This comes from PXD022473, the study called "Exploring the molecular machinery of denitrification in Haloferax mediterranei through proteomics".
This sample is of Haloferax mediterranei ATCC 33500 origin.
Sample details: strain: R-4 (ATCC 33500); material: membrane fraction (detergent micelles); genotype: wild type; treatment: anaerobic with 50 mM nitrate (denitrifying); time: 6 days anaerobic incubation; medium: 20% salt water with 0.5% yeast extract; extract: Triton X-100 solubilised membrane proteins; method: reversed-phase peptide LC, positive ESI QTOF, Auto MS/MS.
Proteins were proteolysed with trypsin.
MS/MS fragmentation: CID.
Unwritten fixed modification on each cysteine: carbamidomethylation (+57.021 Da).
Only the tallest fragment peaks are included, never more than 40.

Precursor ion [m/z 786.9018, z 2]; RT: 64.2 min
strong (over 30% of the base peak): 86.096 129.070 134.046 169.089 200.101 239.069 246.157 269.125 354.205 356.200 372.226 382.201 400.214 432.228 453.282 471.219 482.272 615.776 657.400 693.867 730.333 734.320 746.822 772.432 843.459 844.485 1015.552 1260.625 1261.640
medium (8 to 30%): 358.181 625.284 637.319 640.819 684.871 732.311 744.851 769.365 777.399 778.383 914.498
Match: ADIGNSTAADIINAAR (firm, 99%)
Modifications: none; Molecular formula: C64H109N21O25; Intensity explained: 42%; Backbone bonds with an ion: 9 of 15; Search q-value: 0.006; Organism: Haloferax mediterranei; Measured neutral mass: 1571.789 Da; Stretches of unproven order: A1-D2, G4-N5, I11-A14, A15-R16
Fragment matches: y2+ 246.157 | y8+ 843.459 | y7+ 772.432 | y10+ 1015.552 | y6+ 657.400 | Imm-L/I 86.096 | b8+ 730.333 | b5+ 471.219 | y14++ 693.867 | prec-NH3++ 778.383 | y14-H2O++ 684.871 | y13++ 637.319 | y9+ 914.498